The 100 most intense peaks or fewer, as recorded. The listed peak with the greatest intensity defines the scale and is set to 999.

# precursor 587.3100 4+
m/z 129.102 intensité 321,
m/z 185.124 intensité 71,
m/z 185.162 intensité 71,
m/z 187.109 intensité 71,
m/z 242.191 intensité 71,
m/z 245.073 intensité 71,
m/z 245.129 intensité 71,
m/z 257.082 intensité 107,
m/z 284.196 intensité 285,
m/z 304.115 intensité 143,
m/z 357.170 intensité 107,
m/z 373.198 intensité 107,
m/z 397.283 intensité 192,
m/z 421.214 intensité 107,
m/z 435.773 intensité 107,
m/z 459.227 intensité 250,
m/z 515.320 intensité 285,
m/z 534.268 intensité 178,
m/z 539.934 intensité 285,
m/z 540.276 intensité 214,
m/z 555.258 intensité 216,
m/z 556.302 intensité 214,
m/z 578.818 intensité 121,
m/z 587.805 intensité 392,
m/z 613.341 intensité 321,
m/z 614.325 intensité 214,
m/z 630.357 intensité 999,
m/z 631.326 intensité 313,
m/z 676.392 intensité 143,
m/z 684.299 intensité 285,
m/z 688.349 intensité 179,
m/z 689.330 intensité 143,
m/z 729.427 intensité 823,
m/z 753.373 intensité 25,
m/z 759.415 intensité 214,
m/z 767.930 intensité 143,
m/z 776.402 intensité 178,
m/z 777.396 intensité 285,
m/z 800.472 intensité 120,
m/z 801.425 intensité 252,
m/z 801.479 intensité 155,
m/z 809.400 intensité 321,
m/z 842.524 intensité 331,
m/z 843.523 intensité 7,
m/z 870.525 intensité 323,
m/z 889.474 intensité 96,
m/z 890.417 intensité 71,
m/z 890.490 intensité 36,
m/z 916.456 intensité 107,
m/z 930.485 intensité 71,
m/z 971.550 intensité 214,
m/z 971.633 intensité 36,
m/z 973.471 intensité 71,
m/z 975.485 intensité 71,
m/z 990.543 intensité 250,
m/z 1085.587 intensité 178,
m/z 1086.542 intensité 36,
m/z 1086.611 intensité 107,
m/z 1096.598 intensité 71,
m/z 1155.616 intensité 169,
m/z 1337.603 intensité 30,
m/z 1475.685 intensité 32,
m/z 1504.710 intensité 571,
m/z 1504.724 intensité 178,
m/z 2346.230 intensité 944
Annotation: y5 = 630.357; y6 = 729.427; b13 = 1504.710; y7 = 842.524; y5-NH3 = 613.341; b14 2+ = 809.400; b11 2+ = 631.326; y4 = 515.320; b14 3+ = 539.934; b6 = 684.299; b12 3+ = 459.227; b5 = 555.258; y13-NH3 2+ = 759.415; y8 = 971.550; b12 2+ = 688.349; y9 = 1085.587; y13 2+ = 767.930; b11 3+ = 421.214; b16 2+ = 916.456; b17 2+ = 973.471; b19 2+ = 1086.542; y7 M+1 = 843.523
Sequence: GRPDEEKAQLHNELVDNLLR (near certain, 99%)
Precursor mass error: +0.9 ppm
Explained intensity: 47%
Bond coverage: 11 of 19
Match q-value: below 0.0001
Observed mass: 2345.211 Da
Order taken from the database: G1-E5, A8-H11

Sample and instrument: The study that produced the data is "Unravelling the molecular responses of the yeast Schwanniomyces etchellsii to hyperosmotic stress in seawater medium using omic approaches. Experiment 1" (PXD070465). Sample details: organism: Schwanniomyces etchellsii; strain: CECT 11406; material: yeast cells. The digest was prepared with trypsin. The mass spectrometer was TripleTOF 6600+.